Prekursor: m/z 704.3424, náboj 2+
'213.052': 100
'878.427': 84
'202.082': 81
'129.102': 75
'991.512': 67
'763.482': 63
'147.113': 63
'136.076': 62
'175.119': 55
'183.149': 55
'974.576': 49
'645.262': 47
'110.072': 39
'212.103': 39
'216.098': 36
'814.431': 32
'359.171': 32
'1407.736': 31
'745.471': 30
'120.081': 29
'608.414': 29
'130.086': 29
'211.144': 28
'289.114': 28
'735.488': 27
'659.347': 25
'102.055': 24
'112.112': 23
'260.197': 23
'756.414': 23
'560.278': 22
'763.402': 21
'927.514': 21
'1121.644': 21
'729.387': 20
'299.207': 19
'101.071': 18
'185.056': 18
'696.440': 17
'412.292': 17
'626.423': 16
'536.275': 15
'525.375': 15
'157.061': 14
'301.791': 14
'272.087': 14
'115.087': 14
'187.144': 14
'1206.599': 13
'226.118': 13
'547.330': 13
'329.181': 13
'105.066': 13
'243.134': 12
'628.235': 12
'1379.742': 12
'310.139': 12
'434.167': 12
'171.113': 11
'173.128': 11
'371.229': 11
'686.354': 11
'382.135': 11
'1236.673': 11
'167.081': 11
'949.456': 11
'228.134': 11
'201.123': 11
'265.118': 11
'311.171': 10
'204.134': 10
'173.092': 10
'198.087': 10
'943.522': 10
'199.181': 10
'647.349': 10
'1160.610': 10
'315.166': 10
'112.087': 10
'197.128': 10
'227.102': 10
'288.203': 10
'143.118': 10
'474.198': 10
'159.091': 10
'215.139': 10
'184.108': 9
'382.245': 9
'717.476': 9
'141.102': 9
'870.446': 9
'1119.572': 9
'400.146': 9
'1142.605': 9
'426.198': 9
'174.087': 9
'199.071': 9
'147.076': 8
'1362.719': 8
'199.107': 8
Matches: {"SNSQLDNLM(ox)EIK": "99%"}
Modified residues: oxidation on M9
Intensity explained: 32%
Cleavages seen: 8 of 11
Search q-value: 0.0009
Neutral mass: 1406.670 Da
Order not fixed by the main ion series: S1-N2, N7-L8, M9-E10
Peak identities: 878.43: y7 | 202.08: b2 | 129.10: y1-18 | 991.51: y8 | 147.11: y1 | 814.43: y7-64 | 130.09: y1-17 | 289.11: b3 | 102.06: imm(E) | 260.20: y2 | 763.40: y6 | 927.51: y8-64 | 101.07: imm(Q) | 185.06: b2-17 | 536.28: y4 | 272.09: b3-17 | 1206.60: y10 | 329.18: int SQL | 371.23: y3-18 | 311.17: int SQL-18 | 1119.57: y9 | 400.15: b4-17 | 1142.61: y10-64 | 174.09: a2

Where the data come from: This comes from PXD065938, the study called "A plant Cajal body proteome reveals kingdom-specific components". Species sampled: Nicotiana benthamiana. The study isolates plant Cajal bodies from Nicotiana benthamiana leaves by fluorescence-activated nuclei and particle sorting of coilin-GFP-labelled particles and profiles them by label-free proteomics against nuclear input and negative-control samples. TurboID proximity labelling with Cajal body proteins as baits, against free TurboID, complements the isolated proteome. The deposited runs are search-engine peak list partitions, each pooling spectra from all samples of one experiment. The sample was digested using trypsin. The software merged each recognised isotope cluster into one peak at charge 1.